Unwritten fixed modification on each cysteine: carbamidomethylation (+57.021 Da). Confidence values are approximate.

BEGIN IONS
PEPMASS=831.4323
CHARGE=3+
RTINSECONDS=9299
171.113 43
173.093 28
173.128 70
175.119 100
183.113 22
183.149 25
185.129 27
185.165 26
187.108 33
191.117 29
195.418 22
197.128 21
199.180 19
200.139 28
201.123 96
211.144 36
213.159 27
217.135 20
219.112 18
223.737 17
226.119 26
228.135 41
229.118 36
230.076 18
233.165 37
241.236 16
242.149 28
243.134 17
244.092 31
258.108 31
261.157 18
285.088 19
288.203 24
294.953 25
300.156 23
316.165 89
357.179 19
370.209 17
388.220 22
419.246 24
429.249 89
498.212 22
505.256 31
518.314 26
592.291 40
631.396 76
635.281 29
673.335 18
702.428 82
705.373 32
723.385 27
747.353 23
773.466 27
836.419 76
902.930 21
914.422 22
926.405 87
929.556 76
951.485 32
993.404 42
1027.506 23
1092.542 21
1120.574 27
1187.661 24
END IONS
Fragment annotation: y1 +R (175.119), y2 +L (288.203), y3 +M (419.246), y4 +V (518.314), y5 +L (631.396), y6 +A (702.428), y7 +A (773.466), y9 +VG (929.556), b2 +AF (219.112), b3 +P (316.165), b4 +L (429.249), b6 +PM(ox) (673.335), a2 (191.117), int. AVG (228.135), int. AAV (242.149), int. DAA (258.108), int. VDAA (357.179)
Assignment: AFPLPM(ox)SFGQDVDAAVGAALVMLR, 99%
Molecular formula: C112H178N28O32S2
Mass error: +5.9 ppm
Explained intensity: 36%
Backbone bonds with an ion: 12 of 23
Protein match: Sedoheptulokinase (SHPK, Q9UHJ6)
Precursor neutral mass: 2491.275 Da

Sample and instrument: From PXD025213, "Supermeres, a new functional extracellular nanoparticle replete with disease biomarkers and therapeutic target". Origin (species): Homo sapiens. The protein sample was treated with trypsin for digestion. These are HCD spectra acquired on Q Exactive Plus.